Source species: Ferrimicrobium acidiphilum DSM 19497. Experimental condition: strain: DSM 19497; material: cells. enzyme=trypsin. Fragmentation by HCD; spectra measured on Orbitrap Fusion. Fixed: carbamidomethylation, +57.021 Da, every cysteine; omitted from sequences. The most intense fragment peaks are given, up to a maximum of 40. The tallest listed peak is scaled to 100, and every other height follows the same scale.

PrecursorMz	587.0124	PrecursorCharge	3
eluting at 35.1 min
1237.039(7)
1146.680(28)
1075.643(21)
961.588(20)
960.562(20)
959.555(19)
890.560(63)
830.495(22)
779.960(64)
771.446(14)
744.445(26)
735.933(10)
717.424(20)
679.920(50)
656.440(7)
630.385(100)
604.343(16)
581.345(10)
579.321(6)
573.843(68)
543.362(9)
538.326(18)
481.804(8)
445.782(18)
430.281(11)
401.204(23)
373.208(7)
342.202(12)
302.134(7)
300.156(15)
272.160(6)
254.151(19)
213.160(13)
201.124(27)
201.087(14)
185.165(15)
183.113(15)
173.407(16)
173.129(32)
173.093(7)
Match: VTAEVIANAPHLIVVGR, probability 99%
PTMs: none | Elemental formula: C79H135N23O22 | Share of listed intensity explained: 83% | Observed mass: 1758.015 Da
Assignments: 430.281 y4, 543.362 y5 +I, 656.440 y6 +L, 890.560 y8 +PH, 445.782 y8^2, 961.588 y9 +A, 1075.643 y10 +N, 538.326 y10^2, 1146.680 y11 +A, 573.843 y11^2, 630.385 y12^2 +I, 679.920 y13^2 +V, 744.445 y14^2 +E, 779.960 y15^2 +A, 830.495 y16^2 +T, 201.124 b2 +VT, 272.160 b3 +A, 401.204 b4 +E, 735.933 y14-NH3^2, 771.446 y15-NH3^2, 183.113 b2-H2O, 254.151 b3-H2O, 173.129 a2, 373.208 a4, 581.345 prec-NH3^3, 173.093 int TA, 201.087 int AE, 300.156 int AEV, 302.134 int TAE
Likely interfering peptide: VIEILTSQIR [z=2] - 213.160 b2, 342.202 b3, 604.343 y5, 717.424 y6, 959.555 y8